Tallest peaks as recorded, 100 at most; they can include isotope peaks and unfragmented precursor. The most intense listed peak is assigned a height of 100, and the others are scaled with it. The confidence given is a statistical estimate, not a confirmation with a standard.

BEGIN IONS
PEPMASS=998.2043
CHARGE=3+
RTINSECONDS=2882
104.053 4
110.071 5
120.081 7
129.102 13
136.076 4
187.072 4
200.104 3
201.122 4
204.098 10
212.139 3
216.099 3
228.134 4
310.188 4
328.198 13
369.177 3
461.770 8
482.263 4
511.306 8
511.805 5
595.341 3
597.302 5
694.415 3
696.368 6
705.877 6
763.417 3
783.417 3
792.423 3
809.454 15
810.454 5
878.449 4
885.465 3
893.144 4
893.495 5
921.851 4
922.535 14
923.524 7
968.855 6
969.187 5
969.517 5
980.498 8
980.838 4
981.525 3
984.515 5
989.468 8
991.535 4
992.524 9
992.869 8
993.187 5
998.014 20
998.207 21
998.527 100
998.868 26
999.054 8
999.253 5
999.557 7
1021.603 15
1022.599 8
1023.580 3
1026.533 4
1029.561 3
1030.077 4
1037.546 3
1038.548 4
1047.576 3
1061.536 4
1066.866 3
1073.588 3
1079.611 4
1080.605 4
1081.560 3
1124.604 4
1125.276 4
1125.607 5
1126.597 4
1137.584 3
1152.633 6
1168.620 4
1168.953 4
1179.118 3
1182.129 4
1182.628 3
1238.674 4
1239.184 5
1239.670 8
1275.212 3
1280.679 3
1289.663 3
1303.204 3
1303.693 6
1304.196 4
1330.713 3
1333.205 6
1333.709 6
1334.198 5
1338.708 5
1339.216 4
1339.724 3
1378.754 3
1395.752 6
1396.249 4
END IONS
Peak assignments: 204.098 -> y2 +NA, 1079.611 -> y10, 1378.754 -> y13 +EGI, 763.417 -> y14 2+ +F, 1333.205 -> y26 2+, 328.198 -> b3 +KAQ, 482.263 -> b5 +PG, 597.302 -> b6 +D, 696.368 -> b7 +V, 809.454 -> b8 +I, 922.535 -> b9 +L, 461.770 -> b9 2+, 1021.603 -> b10 +V, 511.306 -> b10 2+, 1152.633 -> b11 +M, 1239.670 -> b12 +S, 705.877 -> b14 2+ +NG, 1061.536 -> b21 2+, 1182.129 -> b23 2+ +KL, 1238.674 -> b24 2+ +L, 1303.204 -> b25 2+ +E, 1338.708 -> b26 2+ +A, 187.072 -> y2-NH3, 783.417 -> y15-NH3 2+, 310.188 -> b3-H2O, 992.524 -> parent-NH3 3+, 998.207 -> parent 3+, 200.104 -> int. AQ, 228.134 -> int. LN, 369.177 -> int. PGDV, 595.341 -> int. PGDVIL, 104.053 -> M immonium, 110.071 -> H immonium, 120.081 -> F immonium, 511.805 -> b10 2+ isotope, 810.454 -> b8 isotope, 1022.599 -> b10 isotope, 1080.605 -> y10 isotope, 1182.628 -> b23 2+ isotope, 1239.184 -> b24 2+ isotope, 1333.709 -> y26 2+ isotope, 1339.216 -> b26 2+ isotope, 1339.724 -> b26 2+ 2nd isotope
ID: KAQPGDVILVMSNGGFEGIHAKLLEALNA [0.99]
Formula: C133H218N36O40S
Calculated monoisotopic mass: 2991.5852 Da
Precursor mass error: +2.0 ppm
Bond coverage: 19 of 28
Taxon: Akkermansia muciniphila
Precursor neutral mass: 2991.591 Da
Stretches of unproven order: K1-Q3, P4-G5, N13-G14, E17-I19, H20-A21, K22-L23, N28-A29

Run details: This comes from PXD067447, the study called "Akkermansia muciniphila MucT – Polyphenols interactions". Sample source (organism): Akkermansia muciniphila ATCC BAA-835. Recorded for this sample: strain: MucT (ATCC BAA-835); material: cells; medium: basal medium; treatment: vehicle control; time: 12 h. The protease here was trypsin. Fragmentation was carried out by HCD, with Orbitrap Exploris 480 as the instrument.